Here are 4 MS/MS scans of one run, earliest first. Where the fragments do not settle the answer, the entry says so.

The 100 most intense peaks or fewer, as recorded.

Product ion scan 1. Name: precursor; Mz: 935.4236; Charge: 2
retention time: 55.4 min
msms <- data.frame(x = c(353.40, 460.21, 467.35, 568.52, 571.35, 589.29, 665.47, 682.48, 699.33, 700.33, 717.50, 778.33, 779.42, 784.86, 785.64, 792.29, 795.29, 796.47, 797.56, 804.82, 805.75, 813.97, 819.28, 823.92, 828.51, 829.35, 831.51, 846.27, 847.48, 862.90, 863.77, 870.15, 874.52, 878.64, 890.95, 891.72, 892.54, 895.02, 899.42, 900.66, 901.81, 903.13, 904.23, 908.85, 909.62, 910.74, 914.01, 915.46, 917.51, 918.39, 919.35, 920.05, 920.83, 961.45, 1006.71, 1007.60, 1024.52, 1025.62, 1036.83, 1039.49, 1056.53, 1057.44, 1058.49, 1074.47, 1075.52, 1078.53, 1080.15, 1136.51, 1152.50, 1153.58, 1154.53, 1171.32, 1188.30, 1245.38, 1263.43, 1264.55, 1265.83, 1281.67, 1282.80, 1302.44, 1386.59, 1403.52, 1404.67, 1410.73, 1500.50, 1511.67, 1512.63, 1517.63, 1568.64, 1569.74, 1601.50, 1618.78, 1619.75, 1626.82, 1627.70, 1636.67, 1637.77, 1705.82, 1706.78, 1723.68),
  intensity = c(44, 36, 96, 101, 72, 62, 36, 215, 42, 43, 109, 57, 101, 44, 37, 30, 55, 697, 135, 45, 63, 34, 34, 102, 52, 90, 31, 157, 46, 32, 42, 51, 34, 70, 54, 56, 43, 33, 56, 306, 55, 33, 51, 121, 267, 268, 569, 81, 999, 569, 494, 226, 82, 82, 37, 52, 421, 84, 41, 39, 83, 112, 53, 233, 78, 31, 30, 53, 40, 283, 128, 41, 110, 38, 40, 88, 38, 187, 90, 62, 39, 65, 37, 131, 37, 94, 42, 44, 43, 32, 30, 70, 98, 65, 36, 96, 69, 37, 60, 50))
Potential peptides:
* NEDTEQEDINNTNLSK[Label:13C(6)]	0.99
Taxon: Saccharomyces cerevisiae
Marked peaks:
| m/z | ion |
|---|---|
| 353.40 | y3+ |
| 460.21 | b4+ |
| 467.35 | y4+ |
| 568.52 | y5+ |
| 571.35 | b5-H2O+ |
| 589.29 | b5+ |
| 665.47 | y6-NH3+ |
| 682.48 | y6+ |
| 699.33 | b6-H2O+ |
| 700.33 | b6-NH3+ |
| 717.50 | b6+ |
| 779.42 | y7-NH3+ |
| 796.47 | y7+ |
| 797.56 | y7+ iso1 |
| 813.97 | y14++ |
| 829.35 | b7-NH3+ |
| 846.27 | b7+ |
| 878.64 | y15++ |
| 909.62 | y8+ |
| 961.45 | b8+ |
| 1006.71 | y9-H2O+ |
| 1007.60 | y9-NH3+ |
| 1024.52 | y9+ |
| 1025.62 | y9+ iso1 |
| 1056.53 | b9-H2O+ |
| 1057.44 | b9-NH3+ |
| 1058.49 | b9-NH3+ iso1 |
| 1074.47 | b9+ |
| 1075.52 | b9+ iso1 |
| 1136.51 | y10-NH3+ |
| 1153.58 | y10+ |
| 1154.53 | y10+ iso1 |
| 1188.30 | b10+ |
| 1264.55 | y11-NH3+ |
| 1281.67 | y11+ |
| 1282.80 | y11+ iso1 |
| 1302.44 | b11+ |
| 1386.59 | b12-NH3+ |
| 1403.52 | b12+ |
| 1404.67 | b12+ iso1 |
| 1410.73 | y12+ |
| 1511.67 | y13+ |
| 1512.63 | y13+ iso1 |
| 1517.63 | b13+ |
| 1626.82 | y14+ |
| 1627.70 | y14+ iso1 |

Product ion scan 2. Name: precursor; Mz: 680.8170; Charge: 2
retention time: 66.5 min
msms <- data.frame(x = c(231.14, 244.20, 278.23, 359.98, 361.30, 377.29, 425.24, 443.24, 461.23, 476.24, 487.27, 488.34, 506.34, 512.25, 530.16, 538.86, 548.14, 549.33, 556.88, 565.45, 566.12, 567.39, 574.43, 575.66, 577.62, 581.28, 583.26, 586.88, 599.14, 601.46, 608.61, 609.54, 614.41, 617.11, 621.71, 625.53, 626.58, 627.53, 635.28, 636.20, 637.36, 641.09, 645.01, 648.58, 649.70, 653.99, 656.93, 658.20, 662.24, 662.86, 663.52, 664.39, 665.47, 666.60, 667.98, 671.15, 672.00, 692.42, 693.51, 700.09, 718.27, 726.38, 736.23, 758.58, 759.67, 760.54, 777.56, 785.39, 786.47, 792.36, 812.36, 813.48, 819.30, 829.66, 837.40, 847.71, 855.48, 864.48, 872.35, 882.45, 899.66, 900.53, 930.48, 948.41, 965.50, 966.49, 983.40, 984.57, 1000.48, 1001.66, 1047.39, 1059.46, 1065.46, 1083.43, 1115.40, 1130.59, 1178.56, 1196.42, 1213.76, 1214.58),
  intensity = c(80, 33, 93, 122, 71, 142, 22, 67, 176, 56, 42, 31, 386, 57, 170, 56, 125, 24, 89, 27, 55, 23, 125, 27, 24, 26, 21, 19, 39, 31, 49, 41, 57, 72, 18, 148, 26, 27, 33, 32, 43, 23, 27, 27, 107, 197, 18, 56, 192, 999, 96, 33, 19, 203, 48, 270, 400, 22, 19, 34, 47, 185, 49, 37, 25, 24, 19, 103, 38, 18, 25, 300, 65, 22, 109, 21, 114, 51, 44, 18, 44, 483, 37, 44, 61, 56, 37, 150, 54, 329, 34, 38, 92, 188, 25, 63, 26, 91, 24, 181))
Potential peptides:
* DDETSSTLEVMK[Label:13C(6)]	0.98
Taxon: Saccharomyces cerevisiae
Marked peaks:
| m/z | ion |
|---|---|
| 231.14 | b2+ |
| 359.98 | b3+ |
| 443.24 | b4-H2O+ |
| 461.23 | b4+ |
| 512.25 | y4+ |
| 530.16 | b5-H2O+ |
| 548.14 | b5+ |
| 549.33 | b5+ iso1 |
| 556.88 | y10-H2O++ |
| 625.53 | y5+ |
| 626.58 | y5+ iso1 |
| 635.28 | b6+ |
| 672.00 | precursor-H2O++ |
| 718.27 | b7-H2O+ |
| 726.38 | y6+ |
| 736.23 | b7+ |
| 813.48 | y7+ |
| 882.45 | y8-H2O+ |
| 900.53 | y8+ |
| 984.57 | y9-NH3+ |
| 1001.66 | y9+ |
| 1059.46 | b10-H2O+ |
| 1130.59 | y10+ |

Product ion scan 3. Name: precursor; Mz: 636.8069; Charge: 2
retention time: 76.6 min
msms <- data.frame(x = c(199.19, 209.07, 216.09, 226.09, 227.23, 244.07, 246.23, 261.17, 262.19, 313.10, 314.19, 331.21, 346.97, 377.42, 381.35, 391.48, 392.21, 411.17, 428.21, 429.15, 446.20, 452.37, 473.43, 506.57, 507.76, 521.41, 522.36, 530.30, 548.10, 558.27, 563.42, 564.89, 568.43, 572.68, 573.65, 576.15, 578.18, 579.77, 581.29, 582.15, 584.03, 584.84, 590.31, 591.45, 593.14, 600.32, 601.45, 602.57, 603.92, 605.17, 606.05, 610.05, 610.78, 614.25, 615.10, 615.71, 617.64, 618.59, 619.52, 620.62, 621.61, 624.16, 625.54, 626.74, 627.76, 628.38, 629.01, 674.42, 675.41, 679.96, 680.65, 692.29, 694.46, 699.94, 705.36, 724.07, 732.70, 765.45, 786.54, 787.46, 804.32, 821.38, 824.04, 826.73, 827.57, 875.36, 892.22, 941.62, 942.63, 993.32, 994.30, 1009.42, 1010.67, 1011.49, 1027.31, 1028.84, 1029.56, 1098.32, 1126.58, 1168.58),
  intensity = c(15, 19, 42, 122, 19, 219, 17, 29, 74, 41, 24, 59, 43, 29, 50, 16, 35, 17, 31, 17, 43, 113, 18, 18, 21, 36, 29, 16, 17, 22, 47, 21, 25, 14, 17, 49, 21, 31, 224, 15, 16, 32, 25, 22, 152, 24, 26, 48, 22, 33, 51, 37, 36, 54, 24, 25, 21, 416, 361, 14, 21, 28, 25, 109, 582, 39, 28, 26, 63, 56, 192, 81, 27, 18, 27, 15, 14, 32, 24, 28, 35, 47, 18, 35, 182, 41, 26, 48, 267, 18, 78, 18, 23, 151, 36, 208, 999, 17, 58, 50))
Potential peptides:
* NESDFVEALDK[Label:13C(6)]	0.99
Taxon: Saccharomyces cerevisiae
Marked peaks:
| m/z | ion |
|---|---|
| 216.09 | a2+ |
| 226.09 | b2-H2O+ |
| 244.07 | b2+ |
| 313.10 | b3-H2O+ |
| 331.21 | b3+ |
| 381.35 | y3+ |
| 428.21 | b4-H2O+ |
| 446.20 | b4+ |
| 452.37 | y4+ |
| 563.42 | y5-H2O+ |
| 581.29 | y5+ |
| 582.15 | y5+ iso1 |
| 593.14 | b5+ |
| 627.76 | precursor-H2O++ |
| 674.42 | b6-H2O+ |
| 675.41 | b6-NH3+ |
| 680.65 | y6+ |
| 692.29 | b6+ |
| 804.32 | b7-NH3+ |
| 821.38 | b7+ |
| 827.57 | y7+ |
| 875.36 | b8-NH3+ |
| 942.63 | y8+ |
| 1011.49 | y9-H2O+ |
| 1029.56 | y9+ |

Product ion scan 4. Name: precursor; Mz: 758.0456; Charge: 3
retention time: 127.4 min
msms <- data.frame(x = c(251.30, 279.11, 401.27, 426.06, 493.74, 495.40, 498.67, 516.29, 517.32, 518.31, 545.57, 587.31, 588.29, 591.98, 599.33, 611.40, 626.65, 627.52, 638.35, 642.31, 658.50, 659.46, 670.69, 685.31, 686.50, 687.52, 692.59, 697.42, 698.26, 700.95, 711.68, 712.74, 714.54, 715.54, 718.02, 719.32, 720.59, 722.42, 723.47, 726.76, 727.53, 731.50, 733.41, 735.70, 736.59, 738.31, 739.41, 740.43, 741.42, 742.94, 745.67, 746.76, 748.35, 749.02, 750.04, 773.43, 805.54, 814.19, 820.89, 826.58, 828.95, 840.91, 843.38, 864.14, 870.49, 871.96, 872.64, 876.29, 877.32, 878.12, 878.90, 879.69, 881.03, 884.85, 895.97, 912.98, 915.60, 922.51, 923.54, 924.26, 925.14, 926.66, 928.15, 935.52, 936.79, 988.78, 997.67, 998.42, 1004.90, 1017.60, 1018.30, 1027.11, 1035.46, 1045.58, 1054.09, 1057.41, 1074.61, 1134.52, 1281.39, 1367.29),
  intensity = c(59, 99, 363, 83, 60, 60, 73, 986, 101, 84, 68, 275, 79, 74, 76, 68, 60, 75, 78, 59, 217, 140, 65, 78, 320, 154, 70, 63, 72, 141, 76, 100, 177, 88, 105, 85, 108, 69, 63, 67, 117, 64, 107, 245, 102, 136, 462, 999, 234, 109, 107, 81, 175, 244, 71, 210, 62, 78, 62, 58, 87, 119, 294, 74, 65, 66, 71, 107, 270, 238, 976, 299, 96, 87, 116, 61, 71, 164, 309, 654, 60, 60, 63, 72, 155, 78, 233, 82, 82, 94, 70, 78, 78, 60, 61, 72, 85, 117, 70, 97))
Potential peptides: none found

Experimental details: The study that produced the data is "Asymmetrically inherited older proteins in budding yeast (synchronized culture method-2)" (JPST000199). Sample species: Saccharomyces cerevisiae. Conditions of this sample: run type: fraction series; material: mother cells; time: one synchronized cell cycle from virgin G1 cells; fraction: 1. Digest: trypsin. Source instrument: LTQ Orbitrap. MS2 resolution: low (0.5 m/z tolerance).